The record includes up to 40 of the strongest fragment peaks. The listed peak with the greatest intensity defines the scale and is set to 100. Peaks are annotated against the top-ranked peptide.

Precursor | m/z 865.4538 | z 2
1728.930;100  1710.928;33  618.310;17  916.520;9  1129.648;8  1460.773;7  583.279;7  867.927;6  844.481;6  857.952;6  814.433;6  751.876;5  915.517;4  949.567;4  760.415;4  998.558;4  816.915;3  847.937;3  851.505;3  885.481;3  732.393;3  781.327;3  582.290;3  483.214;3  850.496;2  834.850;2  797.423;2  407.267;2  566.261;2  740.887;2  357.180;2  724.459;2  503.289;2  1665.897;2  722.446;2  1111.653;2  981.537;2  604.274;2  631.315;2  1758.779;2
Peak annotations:
407.27	y3
722.45	y5
850.50	y6
949.57	y7
751.88	y11(2+)
357.18	b3
781.33	b6
First choice: VQEM(+15.99)NYVQK(+86.04)TLFK (prob. 35%); else VQEM(+15.99)NYVQKTLFK(+86.04) (prob. 5%); else other (prob. 60%)
Too few site-determining ions to place the modification firmly.
Measured neutral mass: 1728.893 Da

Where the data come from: Sample source (organism): Mus musculus. Sample details: material: kidney. The sample was digested using trypsin. Instrument for these spectra: timsTOF Pro. The software merged each recognised isotope cluster into one peak at charge 1.